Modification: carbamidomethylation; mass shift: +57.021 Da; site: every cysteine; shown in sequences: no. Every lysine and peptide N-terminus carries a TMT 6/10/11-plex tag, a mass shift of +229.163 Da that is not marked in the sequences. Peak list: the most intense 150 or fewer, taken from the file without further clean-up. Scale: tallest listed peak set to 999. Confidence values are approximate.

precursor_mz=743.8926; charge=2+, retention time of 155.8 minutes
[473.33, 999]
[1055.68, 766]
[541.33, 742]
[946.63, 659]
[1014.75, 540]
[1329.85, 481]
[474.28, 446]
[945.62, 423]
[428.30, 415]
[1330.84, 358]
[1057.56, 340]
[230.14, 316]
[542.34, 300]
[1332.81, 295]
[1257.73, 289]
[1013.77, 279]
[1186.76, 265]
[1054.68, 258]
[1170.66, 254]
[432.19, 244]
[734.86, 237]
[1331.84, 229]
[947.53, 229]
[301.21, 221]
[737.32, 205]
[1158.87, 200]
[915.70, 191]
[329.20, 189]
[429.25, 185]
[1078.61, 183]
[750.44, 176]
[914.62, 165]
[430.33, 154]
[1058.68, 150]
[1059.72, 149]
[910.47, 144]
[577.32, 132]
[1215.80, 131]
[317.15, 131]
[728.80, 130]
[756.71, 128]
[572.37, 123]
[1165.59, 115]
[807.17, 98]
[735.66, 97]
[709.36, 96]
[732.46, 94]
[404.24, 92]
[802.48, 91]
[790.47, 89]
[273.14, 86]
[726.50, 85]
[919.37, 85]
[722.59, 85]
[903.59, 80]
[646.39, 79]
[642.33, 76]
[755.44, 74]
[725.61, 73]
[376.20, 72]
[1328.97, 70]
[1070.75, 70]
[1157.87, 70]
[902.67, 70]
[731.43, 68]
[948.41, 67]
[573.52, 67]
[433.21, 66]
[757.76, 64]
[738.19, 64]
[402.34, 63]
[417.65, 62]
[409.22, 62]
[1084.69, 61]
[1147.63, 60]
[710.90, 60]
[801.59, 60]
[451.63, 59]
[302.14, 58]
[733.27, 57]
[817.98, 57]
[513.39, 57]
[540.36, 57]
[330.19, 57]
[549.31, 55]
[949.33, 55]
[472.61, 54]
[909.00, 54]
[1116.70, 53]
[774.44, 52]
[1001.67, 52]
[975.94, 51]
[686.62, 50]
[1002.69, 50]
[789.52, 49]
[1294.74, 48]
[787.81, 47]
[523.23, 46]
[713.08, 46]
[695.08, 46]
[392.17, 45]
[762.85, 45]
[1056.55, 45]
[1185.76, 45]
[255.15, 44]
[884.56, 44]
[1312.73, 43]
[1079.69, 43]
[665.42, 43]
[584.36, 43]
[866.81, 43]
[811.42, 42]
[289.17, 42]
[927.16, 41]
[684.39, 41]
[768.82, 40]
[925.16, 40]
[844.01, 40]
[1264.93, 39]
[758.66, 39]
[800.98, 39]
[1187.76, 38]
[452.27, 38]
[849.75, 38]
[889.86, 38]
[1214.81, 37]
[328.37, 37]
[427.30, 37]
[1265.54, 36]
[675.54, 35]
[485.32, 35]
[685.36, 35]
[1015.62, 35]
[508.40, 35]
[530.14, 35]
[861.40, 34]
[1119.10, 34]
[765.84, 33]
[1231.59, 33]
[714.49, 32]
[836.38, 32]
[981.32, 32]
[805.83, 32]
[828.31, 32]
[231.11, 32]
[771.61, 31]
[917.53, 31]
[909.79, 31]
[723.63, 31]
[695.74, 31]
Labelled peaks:
  409.22 y3 +SFR
  540.36 y4 +M
  750.44 y6 +PL
  910.47 y7 +C
  1057.56 y8 +F
  1170.66 y9 +I
  317.15 b1 +S
  577.32 b3 +IF
  737.32 b4 +C
  1078.61 b7 +PLM
  1165.59 b8 +S
  1312.73 b9 +F
  732.46 y6-H2O
  1147.63 b8-H2O
  1294.74 b9-H2O
  289.17 a1
  402.34 a2
  549.31 a3
  709.36 a4
  734.86 p-H2O 2+
  733.27 y6-H2O 13C
  738.19 b4 13C
  1058.68 y8 13C
  1079.69 b7 13C
Proposed peptide: SIFCPLMSFR
Assignment confidence: probable, 90%
Modifications: only the fixed ones
Formula: C65[13C]4H108N15[15N]O16S2
Monoisotopic mass: 1485.7675 Da
Share of listed intensity explained: 16%
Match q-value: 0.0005
Organism: Homo sapiens
Precursor neutral mass: 1485.771 Da

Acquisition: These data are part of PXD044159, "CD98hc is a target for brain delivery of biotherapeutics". Source organism: Homo sapiens. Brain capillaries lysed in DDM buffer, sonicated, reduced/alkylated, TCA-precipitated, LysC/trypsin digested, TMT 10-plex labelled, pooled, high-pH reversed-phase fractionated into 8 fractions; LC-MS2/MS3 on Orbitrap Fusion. The digestion used trypsin. Spectra from Orbitrap Fusion, fragmentation method CID. Expect fragment mass errors of up to 0.5 m/z.